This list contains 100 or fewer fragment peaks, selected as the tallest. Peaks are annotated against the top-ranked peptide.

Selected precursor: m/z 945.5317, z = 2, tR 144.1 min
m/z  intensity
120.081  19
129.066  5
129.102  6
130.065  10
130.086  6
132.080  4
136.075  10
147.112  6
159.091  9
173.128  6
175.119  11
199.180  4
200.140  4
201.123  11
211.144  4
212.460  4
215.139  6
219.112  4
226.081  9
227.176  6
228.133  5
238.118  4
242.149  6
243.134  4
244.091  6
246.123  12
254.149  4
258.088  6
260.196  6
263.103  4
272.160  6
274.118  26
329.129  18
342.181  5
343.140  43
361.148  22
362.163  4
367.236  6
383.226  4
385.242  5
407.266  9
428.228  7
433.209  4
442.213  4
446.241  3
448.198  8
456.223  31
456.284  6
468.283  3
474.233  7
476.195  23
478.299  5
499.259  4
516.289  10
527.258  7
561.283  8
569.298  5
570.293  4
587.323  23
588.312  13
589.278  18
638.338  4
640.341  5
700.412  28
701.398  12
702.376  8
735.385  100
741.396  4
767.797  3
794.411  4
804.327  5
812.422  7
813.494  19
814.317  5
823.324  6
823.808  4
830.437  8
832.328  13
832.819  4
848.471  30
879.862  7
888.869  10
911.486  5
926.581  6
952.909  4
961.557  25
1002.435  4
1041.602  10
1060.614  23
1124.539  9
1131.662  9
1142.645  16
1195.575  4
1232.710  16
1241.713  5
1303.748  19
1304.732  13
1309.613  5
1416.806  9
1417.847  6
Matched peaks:
147.11	y1 +K
260.20	y2 +L
407.27	y3 +F
478.30	y4 +A
638.34	y5 +C[Carbamidomethyl]
735.39	y6 +P
848.47	y7 +L
961.56	y8 +L
1060.61	y9 +V
1131.66	y10 +A
1232.71	y11 +T
1303.75	y12 +A
1416.81	y13 +I
274.12	b2 +SW
361.15	b3 +S
474.23	b4 +I
587.32	b5 +I
830.44	b8 +ATA
129.10	y1-H2O
130.09	y1-NH3
700.41	y13-NH3^2+
343.14	b3-H2O
456.22	b4-H2O
569.30	b5-H2O
640.34	b6-H2O
741.40	b7-H2O
812.42	b8-H2O
911.49	b9-H2O
246.12	a2
446.24	a4
173.13	internal SI-CO
199.18	internal II-CO
201.12	internal SI
211.14	internal LP
219.11	internal AF
227.18	internal II
254.15	internal TAV-H2O
272.16	internal TAV
329.13	internal PC[Carbamidomethyl]A
385.24	internal SIIA
442.21	internal LPC[Carbamidomethyl]A
476.20	internal PC[Carbamidomethyl]AF
589.28	internal PC[Carbamidomethyl]AFL
120.08	immonium F
159.09	immonium W
Hits:
  SWSIIATAVLLPC[Carbamidomethyl]AFLK | 0.99
Theoretical neutral mass: 1889.0485 Da | Matched intensity: 63% | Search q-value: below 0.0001 | Observed mass: 1889.049 Da | Order not shown by the fragments: S1-W2

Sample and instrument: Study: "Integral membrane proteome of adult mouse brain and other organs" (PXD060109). The sample was obtained from Mus musculus. Recorded for this sample: genotype: wild type; material: forebrain; extract: integral membrane fraction (carbonate-extracted); time: adult. Proteins were digested with trypsin.